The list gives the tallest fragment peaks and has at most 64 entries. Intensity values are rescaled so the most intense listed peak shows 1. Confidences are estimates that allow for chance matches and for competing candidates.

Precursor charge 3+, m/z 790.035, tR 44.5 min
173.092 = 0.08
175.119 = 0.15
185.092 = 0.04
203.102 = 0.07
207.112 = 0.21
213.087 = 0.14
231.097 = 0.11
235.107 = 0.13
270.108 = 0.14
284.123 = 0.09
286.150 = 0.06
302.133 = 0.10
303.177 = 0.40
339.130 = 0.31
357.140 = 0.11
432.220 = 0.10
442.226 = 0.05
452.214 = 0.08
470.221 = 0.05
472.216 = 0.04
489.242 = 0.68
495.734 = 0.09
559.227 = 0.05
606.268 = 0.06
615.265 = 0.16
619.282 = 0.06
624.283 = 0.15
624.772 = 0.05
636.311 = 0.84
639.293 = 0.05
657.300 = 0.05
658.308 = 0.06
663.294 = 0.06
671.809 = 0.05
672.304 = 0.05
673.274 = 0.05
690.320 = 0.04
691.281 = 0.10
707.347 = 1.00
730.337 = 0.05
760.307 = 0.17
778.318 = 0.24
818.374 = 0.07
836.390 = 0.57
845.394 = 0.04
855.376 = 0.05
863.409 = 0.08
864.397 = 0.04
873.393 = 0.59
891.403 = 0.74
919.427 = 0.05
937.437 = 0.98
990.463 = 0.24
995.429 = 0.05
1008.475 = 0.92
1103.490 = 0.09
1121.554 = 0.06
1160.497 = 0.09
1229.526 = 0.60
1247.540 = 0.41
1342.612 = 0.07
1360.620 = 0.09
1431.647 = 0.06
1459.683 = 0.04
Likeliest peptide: AYMTSHSIPDGSIATEAFGEQR (0.99)
Formula: C101H154N28O36S
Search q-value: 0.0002
Observed mass: 2367.083 Da
Peak identities:
- internal AT, 173.092
- y1, 175.119
- internal PD-CO, 185.092
- internal TE-CO, 203.102
- a2, 207.112
- internal PD, 213.087
- internal TE, 231.097
- b2, 235.107
- internal PDG, 270.108
- internal ATE-H2O, 284.123
- y2-NH3, 286.150
- internal ATE, 302.133
- y2, 303.177
- internal PDGS, 357.140
- y3, 432.220
- internal PDGSI, 470.221
- y4-NH3, 472.216
- y4, 489.242
- y9-H2O²⁺, 495.734
- b12-H2O²⁺, 615.265
- y5-NH3, 619.282
- y5, 636.311
- a6, 663.294
- b13-H2O²⁺, 671.809
- b13-H2O²⁺ isotope, 672.304
- b6-H2O, 673.274
- y6-NH3, 690.320
- b6, 691.281
- y6, 707.347
- y14-H2O²⁺, 730.337
- b7-H2O, 760.307
- b7, 778.318
- y7-H2O, 818.374
- y7, 836.390
- a8, 863.409
- b8-H2O, 873.393
- b8, 891.403
- y8-H2O, 919.427
- y8, 937.437
- y9-H2O, 990.463
- y9, 1008.475
- b10, 1103.490
- y10, 1121.554
- b11, 1160.497
- b12-H2O, 1229.526
- b12, 1247.540
- b13-H2O, 1342.612
- b13, 1360.620
- b14, 1431.647
- y14-H2O, 1459.683

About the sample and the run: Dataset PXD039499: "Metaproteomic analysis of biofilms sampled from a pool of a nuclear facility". Sample details: organism: biofilm bacterial community (Sphingomonas, Caulobacter, Acidovorax); material: biofilm scraped from pool wall; setting: storage pool for radioactive materials in a nuclear facility. enzyme=trypsin. The data come from Q Exactive HF.